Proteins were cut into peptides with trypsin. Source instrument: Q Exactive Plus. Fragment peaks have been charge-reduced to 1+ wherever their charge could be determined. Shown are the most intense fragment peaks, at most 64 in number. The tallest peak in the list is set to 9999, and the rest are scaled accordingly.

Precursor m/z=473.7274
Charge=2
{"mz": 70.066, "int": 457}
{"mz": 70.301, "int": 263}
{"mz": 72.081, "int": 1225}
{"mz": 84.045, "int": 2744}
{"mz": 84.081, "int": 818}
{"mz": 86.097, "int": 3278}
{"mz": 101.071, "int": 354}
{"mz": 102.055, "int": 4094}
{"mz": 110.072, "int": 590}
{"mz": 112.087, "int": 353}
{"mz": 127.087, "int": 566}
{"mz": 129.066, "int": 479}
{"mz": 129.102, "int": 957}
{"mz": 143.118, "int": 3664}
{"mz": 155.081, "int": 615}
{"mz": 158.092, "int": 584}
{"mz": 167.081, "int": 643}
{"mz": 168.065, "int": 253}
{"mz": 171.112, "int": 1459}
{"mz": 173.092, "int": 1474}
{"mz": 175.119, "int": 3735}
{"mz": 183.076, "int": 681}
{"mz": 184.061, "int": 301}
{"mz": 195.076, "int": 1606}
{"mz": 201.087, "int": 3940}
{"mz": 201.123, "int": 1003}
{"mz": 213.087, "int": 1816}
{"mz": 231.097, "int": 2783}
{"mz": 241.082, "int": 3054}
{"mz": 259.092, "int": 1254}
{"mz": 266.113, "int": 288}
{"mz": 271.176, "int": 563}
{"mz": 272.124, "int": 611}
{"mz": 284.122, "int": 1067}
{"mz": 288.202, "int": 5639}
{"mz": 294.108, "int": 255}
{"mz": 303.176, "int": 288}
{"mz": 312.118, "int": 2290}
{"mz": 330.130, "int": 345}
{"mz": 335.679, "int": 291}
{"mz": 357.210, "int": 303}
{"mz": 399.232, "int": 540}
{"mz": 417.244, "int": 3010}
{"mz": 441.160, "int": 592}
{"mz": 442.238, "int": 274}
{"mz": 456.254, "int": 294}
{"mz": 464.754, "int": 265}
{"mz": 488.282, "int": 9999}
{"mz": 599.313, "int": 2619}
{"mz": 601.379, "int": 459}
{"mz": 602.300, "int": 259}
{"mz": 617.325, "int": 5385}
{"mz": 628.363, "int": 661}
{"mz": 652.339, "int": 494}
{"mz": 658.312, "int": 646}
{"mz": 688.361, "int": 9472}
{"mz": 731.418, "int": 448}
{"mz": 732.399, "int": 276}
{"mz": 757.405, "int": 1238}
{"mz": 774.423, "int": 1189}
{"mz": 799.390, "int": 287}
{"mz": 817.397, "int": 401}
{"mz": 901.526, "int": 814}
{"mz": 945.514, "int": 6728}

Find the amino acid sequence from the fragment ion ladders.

For the precursor at m/z 473.7274 in charge state 2+, the neutral mass is 945.440 Da.

y ladder, read from the C-terminal end, beginning with water plus a proton (19.018):
y1 175.119: +156.101 = R
y2 288.202: +113.083 = L/I
y3 417.244: +129.042 = E
y4 488.282: +71.038 = A
y5 617.325: +129.043 = E
y6 688.361: +71.036 = A
y7 817.397: +129.036 = E
Difference between MH+ and the last y ion: 129.05 = E

b series read N-terminus first; origin at a proton (1.007):
b2 259.092: +258.085 = a mass that would fit E + E
b3 330.130: +71.038 = A

The spectrum is assigned to EEAEAELR, calculated mass 945.440 Da. The steps do not tell L from I, so the letters chosen there are not shown by the ladders.

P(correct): 0.99
Peak identities: {"84.045": "immonium E-H2O", "86.097": "immonium L/I", "102.055": "a1", "112.087": "immonium R-NH3", "158.092": "y1-NH3", "173.092": "int EA-CO", "175.119": "y1", "183.076": "int EA-H2O", "201.087": "int EA", "231.097": "a2", "241.082": "b2-H2O", "259.092": "b2", "271.176": "y2-NH3", "272.124": "int AEA", "288.202": "y2", "312.118": "b3-H2O", "330.130": "b3", "335.679": "y6-H2O++", "399.232": "y3-H2O", "417.244": "y3", "441.160": "b4-H2O", "488.282": "y4", "599.313": "y5-H2O", "617.325": "y5", "688.361": "y6", "799.390": "y7-H2O", "817.397": "y7"}